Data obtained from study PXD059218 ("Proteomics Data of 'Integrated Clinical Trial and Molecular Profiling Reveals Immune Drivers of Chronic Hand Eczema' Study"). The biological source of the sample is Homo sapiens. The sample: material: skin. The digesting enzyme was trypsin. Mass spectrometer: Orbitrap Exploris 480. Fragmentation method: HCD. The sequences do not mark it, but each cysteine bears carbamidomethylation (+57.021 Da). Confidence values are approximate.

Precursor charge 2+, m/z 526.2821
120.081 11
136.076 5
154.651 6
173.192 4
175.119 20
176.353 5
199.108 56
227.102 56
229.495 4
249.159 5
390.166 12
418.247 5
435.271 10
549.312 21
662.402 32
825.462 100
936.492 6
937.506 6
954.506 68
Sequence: PEYLNFIR (confidence 0.99)
Theoretical neutral mass: 1050.5498 Da
Precursor mass error: -0.2 ppm
Intensity explained: 93%
Bond coverage: 6 of 7
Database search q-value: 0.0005
Measured neutral mass: 1050.550 Da
Cleavage: one end was not made by the enzyme
Annotated peaks: 120.08 imm F; 136.08 imm Y; 175.12 y1; 199.11 a2; 227.10 b2; 390.17 b3; 418.25 y3-17; 435.27 y3; 549.31 y4; 662.40 y5; 825.46 y6; 936.49 y7-18; 954.51 y7